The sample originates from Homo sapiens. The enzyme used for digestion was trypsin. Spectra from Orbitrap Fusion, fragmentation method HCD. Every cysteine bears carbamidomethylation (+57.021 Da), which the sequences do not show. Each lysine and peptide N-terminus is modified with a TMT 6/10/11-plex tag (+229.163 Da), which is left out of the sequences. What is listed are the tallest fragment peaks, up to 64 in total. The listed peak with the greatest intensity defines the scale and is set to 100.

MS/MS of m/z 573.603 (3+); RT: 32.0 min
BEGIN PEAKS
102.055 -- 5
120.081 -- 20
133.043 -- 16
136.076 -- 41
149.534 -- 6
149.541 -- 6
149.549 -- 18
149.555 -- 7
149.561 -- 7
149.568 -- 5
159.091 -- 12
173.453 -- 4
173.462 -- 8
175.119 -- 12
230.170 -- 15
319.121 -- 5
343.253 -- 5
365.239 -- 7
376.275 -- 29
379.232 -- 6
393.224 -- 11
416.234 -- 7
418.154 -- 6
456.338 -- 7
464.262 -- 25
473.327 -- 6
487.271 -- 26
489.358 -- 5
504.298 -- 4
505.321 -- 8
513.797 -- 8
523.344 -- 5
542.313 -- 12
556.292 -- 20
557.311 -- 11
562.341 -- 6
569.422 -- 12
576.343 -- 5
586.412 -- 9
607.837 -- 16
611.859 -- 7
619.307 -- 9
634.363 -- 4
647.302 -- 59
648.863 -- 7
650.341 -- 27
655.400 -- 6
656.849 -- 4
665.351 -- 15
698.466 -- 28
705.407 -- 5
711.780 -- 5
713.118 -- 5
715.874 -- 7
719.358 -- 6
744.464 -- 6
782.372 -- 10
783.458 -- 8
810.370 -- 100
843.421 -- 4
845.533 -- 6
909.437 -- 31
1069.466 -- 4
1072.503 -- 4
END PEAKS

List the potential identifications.
DAACYVCWAFAR [99%]

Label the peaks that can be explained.
- 810.370: b5
- 647.302: b4
- 136.076: imm Y
- 909.437: b6
- 650.341: y5
- 487.271: b3
- 464.262: y4
- 120.081: imm F
- 133.043: imm C(cam)
- 230.170: tag ion
- 159.091: imm W
- 175.119: y1
- 393.224: y3
- 782.372: a5
- 619.307: a4
- 416.234: b2
- 418.154: CWA internal
- 1069.466: b7
- 1072.503: y8

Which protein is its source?
Tubulin-specific chaperone D (TBCD, Q9BTW9), residues 465 to 476.

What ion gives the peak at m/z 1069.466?
m/z 1069.466 is identified as b7, representing the first 7 residues (DAACYVC), charge 1+.

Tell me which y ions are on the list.
y1, y3, y4, y5 and y8.